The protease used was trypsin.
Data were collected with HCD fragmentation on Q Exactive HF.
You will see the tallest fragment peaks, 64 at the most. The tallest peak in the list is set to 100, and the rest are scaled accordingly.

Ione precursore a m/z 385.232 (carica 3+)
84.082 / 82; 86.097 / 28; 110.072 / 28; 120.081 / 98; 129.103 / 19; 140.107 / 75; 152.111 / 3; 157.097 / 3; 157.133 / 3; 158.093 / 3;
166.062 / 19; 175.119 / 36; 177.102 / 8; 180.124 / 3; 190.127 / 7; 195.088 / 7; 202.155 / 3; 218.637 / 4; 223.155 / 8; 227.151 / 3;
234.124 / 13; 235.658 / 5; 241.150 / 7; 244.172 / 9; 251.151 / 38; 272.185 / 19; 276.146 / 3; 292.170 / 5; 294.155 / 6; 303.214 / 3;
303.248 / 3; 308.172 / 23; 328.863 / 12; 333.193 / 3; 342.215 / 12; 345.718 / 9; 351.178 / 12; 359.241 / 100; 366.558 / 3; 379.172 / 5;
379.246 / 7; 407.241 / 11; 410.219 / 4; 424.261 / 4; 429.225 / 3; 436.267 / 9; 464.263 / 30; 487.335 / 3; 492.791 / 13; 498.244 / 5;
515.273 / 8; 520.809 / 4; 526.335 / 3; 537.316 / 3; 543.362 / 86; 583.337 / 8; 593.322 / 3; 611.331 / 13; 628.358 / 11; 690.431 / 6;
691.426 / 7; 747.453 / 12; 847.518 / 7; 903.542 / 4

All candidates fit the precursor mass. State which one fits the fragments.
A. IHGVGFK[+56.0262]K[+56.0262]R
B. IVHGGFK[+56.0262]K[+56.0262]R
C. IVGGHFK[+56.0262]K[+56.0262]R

A. Matched b and y ions by option: 15 for A, 12 for B and 10 for C.

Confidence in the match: high
Fragment ions: immonium L/I 86.10; immonium H 110.07; immonium F 120.08; GV-28 internal 129.10; GV internal 157.10; y1-17 158.09; y1 175.12; y2(2+) 180.12; HG internal 195.09; a2 223.16; b2 251.15; y3(2+) 272.19; HGV internal 294.16; b3 308.17; y2-17 342.22; y4(2+) 345.72; HGVG internal 351.18; y2 359.24; a4 379.25; b4 407.24; a5 436.27; b5 464.26; y8(2+) 520.81; y3-17 526.34; y3 543.36; a6 583.34; b6-18 593.32; b6 611.33; y4 690.43; y5 747.45; y7 903.54